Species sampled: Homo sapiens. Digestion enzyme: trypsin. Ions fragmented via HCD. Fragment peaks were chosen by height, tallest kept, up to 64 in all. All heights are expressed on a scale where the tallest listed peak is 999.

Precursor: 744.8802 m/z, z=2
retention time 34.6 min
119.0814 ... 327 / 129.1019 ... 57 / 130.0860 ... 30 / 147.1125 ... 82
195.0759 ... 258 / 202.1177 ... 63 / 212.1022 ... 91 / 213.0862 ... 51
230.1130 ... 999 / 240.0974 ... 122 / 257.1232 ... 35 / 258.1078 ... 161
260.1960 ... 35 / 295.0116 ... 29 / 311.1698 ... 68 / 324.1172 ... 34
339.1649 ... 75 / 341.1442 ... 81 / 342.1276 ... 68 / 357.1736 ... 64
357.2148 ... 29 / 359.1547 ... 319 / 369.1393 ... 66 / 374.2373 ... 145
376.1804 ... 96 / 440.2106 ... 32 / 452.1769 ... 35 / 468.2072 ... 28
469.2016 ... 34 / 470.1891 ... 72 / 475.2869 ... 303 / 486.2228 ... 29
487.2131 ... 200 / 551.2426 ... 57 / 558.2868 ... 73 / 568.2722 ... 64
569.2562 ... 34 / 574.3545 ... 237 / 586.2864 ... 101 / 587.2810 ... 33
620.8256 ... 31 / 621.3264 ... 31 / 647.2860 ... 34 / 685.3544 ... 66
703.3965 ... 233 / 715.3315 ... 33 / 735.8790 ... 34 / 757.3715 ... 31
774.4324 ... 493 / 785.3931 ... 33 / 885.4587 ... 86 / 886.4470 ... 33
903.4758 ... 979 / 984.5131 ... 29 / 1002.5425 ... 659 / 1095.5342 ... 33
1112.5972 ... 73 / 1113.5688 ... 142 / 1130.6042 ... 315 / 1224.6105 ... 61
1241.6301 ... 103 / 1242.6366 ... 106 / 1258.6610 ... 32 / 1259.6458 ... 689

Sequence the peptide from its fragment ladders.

The precursor is at m/z 744.8802, its charge is 2+, and its neutral mass is 1487.746 Da.

For the y series, read from the C-terminus and start from water plus a proton (19.018):
y1 147.1125: +128.0947 = K
y2 260.1960: +113.0835 = L/I
y3 374.2373: +114.0413 = N
y4 475.2869: +101.0496 = T
y5 574.3545: +99.0676 = V
y6 703.3965: +129.0420 = E
y7 774.4324: +71.0359 = A
y8 903.4758: +129.0434 = E
y9 1002.5425: +99.0667 = V
y10 1130.6042: +128.0617 = Q
y11 1259.6458: +129.0416 = perhaps E
Subtracting the last y ion from MH+: 229.11 = a gap consistent with Q + T

Reading the b ions from the N-terminus, with a proton (1.007) as the start:
b2 230.1130: +229.1057 = a gap consistent with Q + T
b3 359.1547: +129.0417 = perhaps E
b4 487.2131: +128.0584 = Q
b5 586.2864: +99.0733 = V

What the steps support is <229.1057><129.0417>QVEAEVTNLK; they leave the rest open. Any L could be I.

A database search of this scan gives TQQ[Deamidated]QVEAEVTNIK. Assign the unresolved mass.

229.1057 = TQ (calculated 229.106)
129.0417 = Q[Deamidated] (calculated 129.043)
Calculated mass 1487.747 Da; observed 1487.746 Da.

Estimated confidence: 0.99
Fragment annotation:
129.1019 → y1-H2O
130.0860 → y1-NH3
147.1125 → y1
202.1177 → a2
212.1022 → b2-H2O
213.0862 → b2-NH3
230.1130 → b2
258.1078 → internal QQ[Deamidated]
260.1960 → y2
341.1442 → b3-H2O
342.1276 → b3-NH3
357.1736 → internal Q[Deamidated]QV
357.2148 → y3-NH3
359.1547 → b3
374.2373 → y3
469.2016 → b4-H2O
470.1891 → b4-NH3
475.2869 → y4
487.2131 → b4
558.2868 → a5
568.2722 → b5-H2O
569.2562 → b5-NH3
574.3545 → y5
586.2864 → b5
621.3264 → y11-H2O²⁺
685.3544 → y12-H2O²⁺
703.3965 → y6
735.8790 → precursor-H2O²⁺
774.4324 → y7
885.4587 → y8-H2O
886.4470 → y8-NH3
903.4758 → y8
1002.5425 → y9
1112.5972 → y10-H2O
1113.5688 → y10-NH3
1130.6042 → y10
1241.6301 → y11-H2O
1242.6366 → y11-H2O M+1
1259.6458 → y11